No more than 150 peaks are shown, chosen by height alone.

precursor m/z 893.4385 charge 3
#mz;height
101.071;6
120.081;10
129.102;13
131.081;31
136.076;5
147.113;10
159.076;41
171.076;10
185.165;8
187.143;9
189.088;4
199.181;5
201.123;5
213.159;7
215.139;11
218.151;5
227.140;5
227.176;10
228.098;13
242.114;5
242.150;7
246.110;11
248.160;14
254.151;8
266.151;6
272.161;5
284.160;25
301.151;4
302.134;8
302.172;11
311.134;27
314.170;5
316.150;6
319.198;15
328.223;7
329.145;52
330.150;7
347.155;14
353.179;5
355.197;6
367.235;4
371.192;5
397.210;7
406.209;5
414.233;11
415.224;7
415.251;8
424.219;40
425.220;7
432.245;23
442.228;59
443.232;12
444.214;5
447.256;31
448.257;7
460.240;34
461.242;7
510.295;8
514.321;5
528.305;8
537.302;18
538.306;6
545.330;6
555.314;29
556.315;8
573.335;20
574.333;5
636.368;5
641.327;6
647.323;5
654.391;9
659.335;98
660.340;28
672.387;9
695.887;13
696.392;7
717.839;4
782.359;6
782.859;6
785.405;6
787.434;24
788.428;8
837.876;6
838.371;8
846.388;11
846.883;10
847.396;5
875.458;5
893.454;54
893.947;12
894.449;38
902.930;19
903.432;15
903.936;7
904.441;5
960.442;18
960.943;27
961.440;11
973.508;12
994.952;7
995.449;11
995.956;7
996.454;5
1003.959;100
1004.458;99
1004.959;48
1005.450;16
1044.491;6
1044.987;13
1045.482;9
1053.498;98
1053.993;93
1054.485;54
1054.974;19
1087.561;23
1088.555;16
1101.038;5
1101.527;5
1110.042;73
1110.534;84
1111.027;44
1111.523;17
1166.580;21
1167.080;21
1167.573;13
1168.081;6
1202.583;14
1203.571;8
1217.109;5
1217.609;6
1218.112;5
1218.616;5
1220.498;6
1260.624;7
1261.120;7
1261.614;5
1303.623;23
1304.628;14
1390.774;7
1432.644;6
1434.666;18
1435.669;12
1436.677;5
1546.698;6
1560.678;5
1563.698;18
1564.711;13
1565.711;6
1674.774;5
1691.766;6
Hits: {"SASTLLVSDLQEMTDNWKPDGAATK": "99%"}
PTMs: none | Formula: C114H184N30O42S
Assignments:
m/z 147.113: y1
m/z 248.160: y2
m/z 319.198: y3
m/z 447.256: y5
m/z 659.335: y7
m/z 787.434: y8
m/z 973.508: y9
m/z 1087.561: y10
m/z 1202.583: y11
m/z 1303.623: y12
m/z 1434.666: y13
m/z 717.839: y13++
m/z 1563.698: y14
m/z 782.359: y14++
m/z 1691.766: y15
m/z 846.388: y15++
m/z 902.930: y16++
m/z 960.442: y17++
m/z 1003.959: y18++
m/z 1053.498: y19++
m/z 1110.042: y20++
m/z 1166.580: y21++
m/z 1217.109: y22++
m/z 1260.624: y23++
m/z 159.076: b2
m/z 246.110: b3
m/z 347.155: b4
m/z 460.240: b5
m/z 672.387: b7
m/z 129.102: y1-H2O
m/z 302.172: y3-NH3
m/z 641.327: y7-H2O
m/z 1546.698: y14-NH3
m/z 837.876: y15-NH3++
m/z 994.952: y18-H2O++
m/z 995.449: y18-NH3++
m/z 1044.491: y19-H2O++
m/z 1044.987: y19-NH3++
m/z 1101.038: y20-H2O++
m/z 228.098: b3-H2O
m/z 329.145: b4-H2O
m/z 442.228: b5-H2O
m/z 555.314: b6-H2O
m/z 654.391: b7-H2O
m/z 131.081: a2
m/z 432.245: a5
m/z 171.076: internal ST-H2O
m/z 185.165: internal LV-CO
m/z 187.143: internal TL-CO
m/z 189.088: internal ST
m/z 199.181: internal LL-CO
m/z 213.159: internal LV
m/z 215.139: internal TL
m/z 227.176: internal LL
m/z 242.150: internal LQ
m/z 301.151: internal GAAT
m/z 302.134: internal VSD
m/z 316.150: internal SDL
m/z 328.223: internal TLL
m/z 353.179: internal LQE-H2O
m/z 371.192: internal LQE
m/z 101.071: immonium Q
m/z 330.150: b4-H2O isotope
m/z 443.232: b5-H2O isotope
m/z 448.257: y5 isotope
m/z 461.242: b5 isotope
m/z 556.315: b6-H2O isotope
m/z 660.340: y7 isotope
m/z 782.859: y14++ isotope
m/z 838.371: y15-NH3++ isotope
m/z 846.883: y15++ isotope
m/z 903.432: y16++ isotope
m/z 903.936: y16++ 2nd isotope
m/z 904.441: y16++ 3rd isotope
m/z 960.943: y17++ isotope
m/z 961.440: y17++ 2nd isotope
m/z 995.956: y18-NH3++ isotope
m/z 996.454: y18-NH3++ 2nd isotope
m/z 1004.458: y18++ isotope
m/z 1004.959: y18++ 2nd isotope
m/z 1045.482: y19-NH3++ isotope
m/z 1053.993: y19++ isotope
m/z 1054.485: y19++ 2nd isotope
m/z 1088.555: y10 isotope
m/z 1167.080: y21++ isotope
m/z 1167.573: y21++ 2nd isotope
m/z 1168.081: y21++ 3rd isotope
m/z 1217.609: y22++ isotope
m/z 1218.112: y22++ 2nd isotope
m/z 1218.616: y22++ 3rd isotope
m/z 1261.120: y23++ isotope
m/z 1261.614: y23++ 2nd isotope
m/z 1304.628: y12 isotope
m/z 1435.669: y13 isotope
m/z 1436.677: y13 2nd isotope
m/z 1564.711: y14 isotope
m/z 1565.711: y14 2nd isotope

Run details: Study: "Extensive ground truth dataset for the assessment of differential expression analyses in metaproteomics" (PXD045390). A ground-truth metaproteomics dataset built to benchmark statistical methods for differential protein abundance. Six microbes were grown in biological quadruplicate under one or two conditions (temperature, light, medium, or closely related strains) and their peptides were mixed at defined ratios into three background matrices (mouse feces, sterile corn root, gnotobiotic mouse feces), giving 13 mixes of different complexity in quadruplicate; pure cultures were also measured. Proteins were proteolysed with trypsin. Data were collected with HCD fragmentation on Orbitrap Exploris 480.